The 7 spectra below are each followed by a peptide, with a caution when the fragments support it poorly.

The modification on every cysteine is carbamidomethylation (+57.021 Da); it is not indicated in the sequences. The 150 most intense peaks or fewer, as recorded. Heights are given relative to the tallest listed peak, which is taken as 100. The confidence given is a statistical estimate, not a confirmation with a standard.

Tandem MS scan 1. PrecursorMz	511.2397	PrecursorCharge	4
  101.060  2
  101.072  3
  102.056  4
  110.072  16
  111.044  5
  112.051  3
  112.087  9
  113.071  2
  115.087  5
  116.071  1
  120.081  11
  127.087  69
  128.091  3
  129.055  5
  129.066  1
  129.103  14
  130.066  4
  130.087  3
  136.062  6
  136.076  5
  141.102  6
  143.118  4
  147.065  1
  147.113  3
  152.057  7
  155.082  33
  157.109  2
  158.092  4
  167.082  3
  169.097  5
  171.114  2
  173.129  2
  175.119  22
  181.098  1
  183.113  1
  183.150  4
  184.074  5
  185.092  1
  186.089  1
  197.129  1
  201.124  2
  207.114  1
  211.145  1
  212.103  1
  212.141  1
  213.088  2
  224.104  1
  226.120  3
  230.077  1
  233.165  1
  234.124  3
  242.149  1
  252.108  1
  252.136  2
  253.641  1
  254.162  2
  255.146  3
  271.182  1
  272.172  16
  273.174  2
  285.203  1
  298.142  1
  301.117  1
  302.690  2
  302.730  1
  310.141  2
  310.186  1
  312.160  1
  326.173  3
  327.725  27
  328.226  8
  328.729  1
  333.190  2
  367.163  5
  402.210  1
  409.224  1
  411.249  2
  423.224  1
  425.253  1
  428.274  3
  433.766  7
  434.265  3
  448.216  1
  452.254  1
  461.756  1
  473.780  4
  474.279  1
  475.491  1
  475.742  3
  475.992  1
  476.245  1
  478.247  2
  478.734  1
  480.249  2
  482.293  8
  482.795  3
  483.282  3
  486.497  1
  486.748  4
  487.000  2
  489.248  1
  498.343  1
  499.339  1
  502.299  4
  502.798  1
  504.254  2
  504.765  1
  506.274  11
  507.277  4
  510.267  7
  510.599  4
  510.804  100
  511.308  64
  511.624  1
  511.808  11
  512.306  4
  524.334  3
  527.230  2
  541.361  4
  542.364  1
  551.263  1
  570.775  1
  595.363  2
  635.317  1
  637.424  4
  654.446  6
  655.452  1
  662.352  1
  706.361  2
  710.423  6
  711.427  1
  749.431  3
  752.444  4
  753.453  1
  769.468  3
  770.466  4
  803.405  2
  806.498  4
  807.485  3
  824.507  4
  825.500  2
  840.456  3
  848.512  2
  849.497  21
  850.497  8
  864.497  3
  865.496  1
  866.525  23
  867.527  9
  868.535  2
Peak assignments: no assignments
Leading candidate: none found
Neutral mass: 2040.930 Da

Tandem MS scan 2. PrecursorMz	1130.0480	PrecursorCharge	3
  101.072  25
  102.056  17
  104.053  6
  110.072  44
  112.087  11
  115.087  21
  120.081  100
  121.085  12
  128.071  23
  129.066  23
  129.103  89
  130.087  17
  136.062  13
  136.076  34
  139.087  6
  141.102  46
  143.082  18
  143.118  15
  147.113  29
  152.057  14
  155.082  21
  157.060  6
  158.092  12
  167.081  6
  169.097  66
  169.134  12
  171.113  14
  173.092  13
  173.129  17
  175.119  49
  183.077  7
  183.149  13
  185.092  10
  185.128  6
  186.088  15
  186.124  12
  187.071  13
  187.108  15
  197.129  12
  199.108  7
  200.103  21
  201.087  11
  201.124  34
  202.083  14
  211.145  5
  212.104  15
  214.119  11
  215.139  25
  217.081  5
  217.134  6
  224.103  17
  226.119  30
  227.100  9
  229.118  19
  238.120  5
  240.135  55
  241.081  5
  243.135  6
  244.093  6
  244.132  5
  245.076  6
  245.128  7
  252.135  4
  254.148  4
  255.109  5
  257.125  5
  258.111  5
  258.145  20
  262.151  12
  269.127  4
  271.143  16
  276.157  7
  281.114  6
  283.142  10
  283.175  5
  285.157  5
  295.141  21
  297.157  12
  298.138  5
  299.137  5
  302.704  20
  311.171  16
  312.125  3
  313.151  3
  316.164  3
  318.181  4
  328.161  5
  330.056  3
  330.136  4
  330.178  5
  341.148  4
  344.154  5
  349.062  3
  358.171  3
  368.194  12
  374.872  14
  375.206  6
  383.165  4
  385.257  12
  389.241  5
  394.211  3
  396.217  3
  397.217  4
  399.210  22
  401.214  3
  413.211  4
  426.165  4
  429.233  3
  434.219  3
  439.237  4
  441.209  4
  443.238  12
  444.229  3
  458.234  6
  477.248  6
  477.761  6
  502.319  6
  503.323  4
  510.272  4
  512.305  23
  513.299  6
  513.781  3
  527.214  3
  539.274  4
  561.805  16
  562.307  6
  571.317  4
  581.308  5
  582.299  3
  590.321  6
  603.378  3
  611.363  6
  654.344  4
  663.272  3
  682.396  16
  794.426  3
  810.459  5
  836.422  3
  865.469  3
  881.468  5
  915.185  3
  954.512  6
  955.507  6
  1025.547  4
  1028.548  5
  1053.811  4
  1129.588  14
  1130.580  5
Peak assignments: no assignments
Leading candidate: none found
Neutral mass: 3387.122 Da

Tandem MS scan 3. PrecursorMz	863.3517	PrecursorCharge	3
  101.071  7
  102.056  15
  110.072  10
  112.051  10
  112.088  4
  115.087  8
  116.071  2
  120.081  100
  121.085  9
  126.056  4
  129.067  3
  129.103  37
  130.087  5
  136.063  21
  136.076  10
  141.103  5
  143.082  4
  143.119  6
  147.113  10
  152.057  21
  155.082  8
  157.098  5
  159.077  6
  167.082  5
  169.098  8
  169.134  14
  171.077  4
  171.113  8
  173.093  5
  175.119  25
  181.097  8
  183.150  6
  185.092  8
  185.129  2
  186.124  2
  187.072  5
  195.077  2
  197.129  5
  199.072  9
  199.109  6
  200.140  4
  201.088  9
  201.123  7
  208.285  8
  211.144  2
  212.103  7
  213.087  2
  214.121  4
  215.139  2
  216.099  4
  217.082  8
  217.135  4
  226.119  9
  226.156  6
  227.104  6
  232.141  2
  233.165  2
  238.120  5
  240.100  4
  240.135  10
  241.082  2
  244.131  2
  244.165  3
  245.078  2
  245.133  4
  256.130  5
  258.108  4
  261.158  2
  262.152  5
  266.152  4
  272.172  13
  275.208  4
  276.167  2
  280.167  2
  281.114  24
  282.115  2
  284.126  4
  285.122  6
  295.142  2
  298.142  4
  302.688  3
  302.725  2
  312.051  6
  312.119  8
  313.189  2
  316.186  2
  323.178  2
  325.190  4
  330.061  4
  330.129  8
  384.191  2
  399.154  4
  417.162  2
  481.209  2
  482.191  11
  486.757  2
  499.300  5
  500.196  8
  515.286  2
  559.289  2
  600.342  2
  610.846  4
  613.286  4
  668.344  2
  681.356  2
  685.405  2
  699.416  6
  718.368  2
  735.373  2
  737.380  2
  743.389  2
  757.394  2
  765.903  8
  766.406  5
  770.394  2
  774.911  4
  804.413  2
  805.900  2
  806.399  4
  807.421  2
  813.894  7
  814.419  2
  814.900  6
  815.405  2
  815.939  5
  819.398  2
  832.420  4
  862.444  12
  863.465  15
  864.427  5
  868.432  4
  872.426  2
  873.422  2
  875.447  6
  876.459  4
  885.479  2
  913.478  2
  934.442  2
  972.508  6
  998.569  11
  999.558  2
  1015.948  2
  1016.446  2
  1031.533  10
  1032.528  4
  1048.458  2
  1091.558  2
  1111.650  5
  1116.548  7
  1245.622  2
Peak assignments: no assignments
Leading candidate: none found
Neutral mass: 2587.033 Da

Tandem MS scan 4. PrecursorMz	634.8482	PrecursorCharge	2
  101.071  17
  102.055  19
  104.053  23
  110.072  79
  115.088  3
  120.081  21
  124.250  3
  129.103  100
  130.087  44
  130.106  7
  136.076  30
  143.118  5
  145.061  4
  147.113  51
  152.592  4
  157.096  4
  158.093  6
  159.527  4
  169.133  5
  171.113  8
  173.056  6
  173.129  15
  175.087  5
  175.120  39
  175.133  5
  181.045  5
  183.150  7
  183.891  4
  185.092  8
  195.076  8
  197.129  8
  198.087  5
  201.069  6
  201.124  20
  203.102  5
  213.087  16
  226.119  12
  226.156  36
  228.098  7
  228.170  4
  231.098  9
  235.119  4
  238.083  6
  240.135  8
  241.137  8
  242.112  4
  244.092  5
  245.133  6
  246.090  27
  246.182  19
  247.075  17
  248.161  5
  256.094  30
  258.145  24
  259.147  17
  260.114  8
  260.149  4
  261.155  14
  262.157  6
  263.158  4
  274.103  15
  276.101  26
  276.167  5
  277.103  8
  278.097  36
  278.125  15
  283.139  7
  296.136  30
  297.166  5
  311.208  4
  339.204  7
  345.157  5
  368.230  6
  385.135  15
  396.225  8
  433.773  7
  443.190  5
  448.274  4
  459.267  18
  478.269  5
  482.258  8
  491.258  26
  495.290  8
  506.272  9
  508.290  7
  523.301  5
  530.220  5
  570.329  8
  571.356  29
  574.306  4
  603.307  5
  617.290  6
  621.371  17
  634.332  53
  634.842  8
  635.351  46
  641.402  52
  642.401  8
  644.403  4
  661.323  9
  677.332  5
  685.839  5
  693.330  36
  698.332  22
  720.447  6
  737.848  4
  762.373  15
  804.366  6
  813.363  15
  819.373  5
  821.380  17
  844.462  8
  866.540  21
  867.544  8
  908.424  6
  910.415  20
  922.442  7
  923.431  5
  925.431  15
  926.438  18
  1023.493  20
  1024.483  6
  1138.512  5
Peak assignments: 147.113: y1, 246.182: y2, 641.402: y6, 866.540: y8, 433.773: y8^2, 173.056: b2, 274.103: b3, 910.415: b9, 1023.493: b10, 129.103: y1-18, 130.087: y1-17, 228.170: y2-18, 256.094: b3-18, 385.135: b4-18, 145.061: a2, 634.842: parent^2, 283.139: int PAN, 396.225: int PANL, 495.290: int PANLV, 508.290: int PKPAN, 621.371: int PKPANL, 102.055: immonium E, 130.106: y1-18 M+1, 642.401: y6 M+1, 867.544: y8 M+1
Leading candidate: DGTEPKPANLVK
Estimated confidence: 0.90
Mods: none | Monoisotopic mass: 1267.6772 Da | Cleavages seen: 7 of 11 | Protein match: Uncharacterized protein (NCU06506, Q7RYG9) | Residues: 104-115 | Protein's organism: Neurospora crassa | Neutral mass: 1267.682 Da

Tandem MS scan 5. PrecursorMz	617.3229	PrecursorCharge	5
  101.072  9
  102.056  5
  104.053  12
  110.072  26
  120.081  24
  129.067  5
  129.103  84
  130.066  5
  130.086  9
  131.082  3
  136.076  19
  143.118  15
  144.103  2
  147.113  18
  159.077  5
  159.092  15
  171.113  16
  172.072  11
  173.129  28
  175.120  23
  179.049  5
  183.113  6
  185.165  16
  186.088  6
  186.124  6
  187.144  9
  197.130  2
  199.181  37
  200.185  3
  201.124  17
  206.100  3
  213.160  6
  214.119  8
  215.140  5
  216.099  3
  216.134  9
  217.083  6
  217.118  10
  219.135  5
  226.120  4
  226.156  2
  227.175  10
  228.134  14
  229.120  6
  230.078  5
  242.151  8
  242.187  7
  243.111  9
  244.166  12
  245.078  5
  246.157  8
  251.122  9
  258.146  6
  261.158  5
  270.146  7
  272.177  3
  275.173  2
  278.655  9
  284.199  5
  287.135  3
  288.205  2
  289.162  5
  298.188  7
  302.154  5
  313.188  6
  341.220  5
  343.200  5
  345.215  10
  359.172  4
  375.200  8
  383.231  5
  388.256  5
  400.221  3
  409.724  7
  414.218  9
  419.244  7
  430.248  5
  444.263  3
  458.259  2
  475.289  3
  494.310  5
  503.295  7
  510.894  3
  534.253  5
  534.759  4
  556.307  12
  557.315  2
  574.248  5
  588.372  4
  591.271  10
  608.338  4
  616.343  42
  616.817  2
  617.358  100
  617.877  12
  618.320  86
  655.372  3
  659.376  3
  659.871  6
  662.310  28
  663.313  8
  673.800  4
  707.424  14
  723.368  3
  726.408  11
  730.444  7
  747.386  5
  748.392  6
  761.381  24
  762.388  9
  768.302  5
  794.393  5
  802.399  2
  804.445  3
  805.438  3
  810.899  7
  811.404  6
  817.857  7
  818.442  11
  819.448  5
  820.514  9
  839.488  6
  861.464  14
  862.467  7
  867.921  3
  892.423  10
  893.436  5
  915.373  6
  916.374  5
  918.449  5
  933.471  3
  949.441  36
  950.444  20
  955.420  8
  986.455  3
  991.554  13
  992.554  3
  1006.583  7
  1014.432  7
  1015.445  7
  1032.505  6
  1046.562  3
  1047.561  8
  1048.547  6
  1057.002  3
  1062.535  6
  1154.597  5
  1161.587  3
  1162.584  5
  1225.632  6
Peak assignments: 175.120: y1, 288.205: y2, 419.244: y3, 556.307: y4, 278.655: y4^2, 655.372: y5, 726.408: y6, 839.488: y7, 1154.597: y10, 1225.632: y11, 1057.002: y19^2, 242.187: b2, 458.259: b4, 258.146: b5^2, 270.146: y4-17^2, 102.056: immonium E, 104.053: immonium M, 110.072: immonium H, 120.081: immonium F, 557.315: y4 M+1
Leading candidate: IKTDGGALTIGTHNGHFHADEALAVHMLR
Estimated confidence: 0.90
Mods: none | Monoisotopic mass: 3081.5567 Da | Cleavages seen: 13 of 28 | Protein match: MYG1 protein (NCU03859, Q7RW75) | Residues: 20-48 | Protein's organism: Neurospora crassa | Neutral mass: 3081.578 Da

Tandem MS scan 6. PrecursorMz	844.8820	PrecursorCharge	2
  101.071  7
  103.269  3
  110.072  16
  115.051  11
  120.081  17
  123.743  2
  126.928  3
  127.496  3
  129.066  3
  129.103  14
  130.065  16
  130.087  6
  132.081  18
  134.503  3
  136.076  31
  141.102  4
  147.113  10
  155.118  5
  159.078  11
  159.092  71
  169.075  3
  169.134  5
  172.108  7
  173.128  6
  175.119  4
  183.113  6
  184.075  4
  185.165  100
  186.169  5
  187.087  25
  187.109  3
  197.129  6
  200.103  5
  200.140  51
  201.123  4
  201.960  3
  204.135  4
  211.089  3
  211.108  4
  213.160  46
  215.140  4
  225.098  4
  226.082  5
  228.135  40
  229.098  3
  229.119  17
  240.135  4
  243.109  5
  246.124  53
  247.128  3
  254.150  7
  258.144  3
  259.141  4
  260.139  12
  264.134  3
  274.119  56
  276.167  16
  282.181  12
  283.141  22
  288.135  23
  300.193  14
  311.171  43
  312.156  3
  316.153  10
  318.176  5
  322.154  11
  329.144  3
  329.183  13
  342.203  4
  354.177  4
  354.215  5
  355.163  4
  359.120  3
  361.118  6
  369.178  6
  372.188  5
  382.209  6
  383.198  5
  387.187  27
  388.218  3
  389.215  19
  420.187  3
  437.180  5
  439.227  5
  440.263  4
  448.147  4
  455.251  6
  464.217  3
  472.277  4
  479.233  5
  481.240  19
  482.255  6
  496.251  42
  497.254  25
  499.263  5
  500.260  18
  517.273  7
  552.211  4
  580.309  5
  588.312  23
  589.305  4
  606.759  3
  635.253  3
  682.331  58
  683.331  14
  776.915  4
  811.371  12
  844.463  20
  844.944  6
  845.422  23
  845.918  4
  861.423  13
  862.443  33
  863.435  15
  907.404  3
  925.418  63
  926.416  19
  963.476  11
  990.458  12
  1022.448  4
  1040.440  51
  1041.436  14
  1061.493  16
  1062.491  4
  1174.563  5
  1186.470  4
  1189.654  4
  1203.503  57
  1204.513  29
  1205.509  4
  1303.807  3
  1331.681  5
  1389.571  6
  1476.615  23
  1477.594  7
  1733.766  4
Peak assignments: no assignments
Leading candidate: unassigned
Neutral mass: 1687.749 Da

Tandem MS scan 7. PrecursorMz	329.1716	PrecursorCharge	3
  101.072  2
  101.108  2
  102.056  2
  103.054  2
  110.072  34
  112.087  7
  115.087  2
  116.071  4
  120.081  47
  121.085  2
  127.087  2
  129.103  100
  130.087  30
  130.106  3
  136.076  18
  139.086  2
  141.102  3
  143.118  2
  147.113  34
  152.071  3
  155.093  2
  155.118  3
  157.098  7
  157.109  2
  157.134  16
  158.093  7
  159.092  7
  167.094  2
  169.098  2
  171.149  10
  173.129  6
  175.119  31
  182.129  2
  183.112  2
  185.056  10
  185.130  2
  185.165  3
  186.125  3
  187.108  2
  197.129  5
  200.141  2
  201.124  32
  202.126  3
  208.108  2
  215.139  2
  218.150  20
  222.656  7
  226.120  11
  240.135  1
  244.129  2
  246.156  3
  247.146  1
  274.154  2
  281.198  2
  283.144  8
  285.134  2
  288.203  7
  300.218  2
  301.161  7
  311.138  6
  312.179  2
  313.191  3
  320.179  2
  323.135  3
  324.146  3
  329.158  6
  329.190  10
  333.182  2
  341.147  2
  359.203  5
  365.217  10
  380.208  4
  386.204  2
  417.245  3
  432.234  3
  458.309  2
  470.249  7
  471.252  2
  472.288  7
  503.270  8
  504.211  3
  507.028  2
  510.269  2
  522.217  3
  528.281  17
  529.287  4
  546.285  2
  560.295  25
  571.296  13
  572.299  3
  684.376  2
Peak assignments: 147.113: y1, 218.150: y2, 365.217: y3, 183.112: y3^2, 528.281: y4, 386.204: y6^2, 129.103: y1-18, 130.087: y1-17, 200.141: y2-18, 201.124: y2-17, 510.269: y4-18, 320.179: y5-17^2, 187.108: a2, 522.217: int DDKY, 101.108: immonium K, 120.081: immonium F, 136.076: immonium Y, 121.085: immonium F M+1, 130.106: y1-18 M+1, 202.126: y2-17 M+1, 529.287: y4 M+1
Leading candidate: VDDKYFAK
Estimated confidence: 0.85
Mods: none | Monoisotopic mass: 984.4916 Da | Cleavages seen: 5 of 7 | Protein match: Zinc finger protein gcs1 (NCU07734, Q7S8Q7) | Residues: 182-189 | Protein's organism: Neurospora crassa | Neutral mass: 984.493 Da

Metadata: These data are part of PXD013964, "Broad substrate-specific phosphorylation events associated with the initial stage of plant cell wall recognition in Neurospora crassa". The sample comes from Neurospora crassa. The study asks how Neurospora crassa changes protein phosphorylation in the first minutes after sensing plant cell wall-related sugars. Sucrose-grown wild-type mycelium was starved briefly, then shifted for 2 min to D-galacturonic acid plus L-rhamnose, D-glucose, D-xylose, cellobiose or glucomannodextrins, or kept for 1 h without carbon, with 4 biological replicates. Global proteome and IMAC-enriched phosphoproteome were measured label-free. Proteolytic enzyme: trypsin. Analysis was carried out on Q Exactive.